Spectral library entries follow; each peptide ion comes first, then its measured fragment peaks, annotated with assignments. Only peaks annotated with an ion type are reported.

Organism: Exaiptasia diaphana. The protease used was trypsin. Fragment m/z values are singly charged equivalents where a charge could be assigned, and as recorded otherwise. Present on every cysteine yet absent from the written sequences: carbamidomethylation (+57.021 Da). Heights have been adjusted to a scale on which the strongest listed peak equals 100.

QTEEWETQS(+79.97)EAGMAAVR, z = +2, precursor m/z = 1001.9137
159.092 | 16 <immonium W>; 175.119 | 21 <y1>; 212.103 | 9 <b2-H2O>; 213.087 | 7 <b2-NH3>; 230.114 | 16 <b2>; 241.082 | 7 <int EE-H2O>; 259.092 | 16 <int EE>; 274.187 | 18 <y2>; 316.129 | 16 <int EW>; 341.145 | 11 <b3-H2O>;
342.129 | 15 <b3-NH3>; 345.224 | 33 <y3>; 359.156 | 11 <b3>; 416.262 | 41 <y4>; 445.171 | 7 <int EEW>; 470.188 | 18 <b4-H2O>; 471.172 | 34 <b4-NH3>; 488.199 | 22 <b4>; 547.302 | 12 <y5>; 604.323 | 58 <y6>;
646.282 | 6 <a5>; 656.267 | 7 <b5-H2O>; 657.252 | 35 <b5-NH3>; 674.277 | 8 <b5>; 675.359 | 43 <y7>; 785.309 | 11 <b6-H2O>; 786.299 | 15 <b6-NH3>; 803.319 | 9 <b6>; 804.401 | 23 <y8>; 873.425 | 38 <y9-H3PO4>;
971.401 | 40 <y9>; 1082.441 | 15 <y10-NH3>; 1102.531 | 100 <y11-H3PO4>; 1200.507 | 79 <y11>; 1231.574 | 63 <y12-H3PO4>; 1311.535 | 37 <y12-H2O>; 1329.549 | 29 <y12>; 1417.650 | 50 <y13-H3PO4>; 1515.626 | 46 <y13>; 1546.681 | 17 <y14-H3PO4>;
1626.657 | 7 <y14-H2O>; 1644.661 | 10 <y14>
Estimated confidence: confident, 99%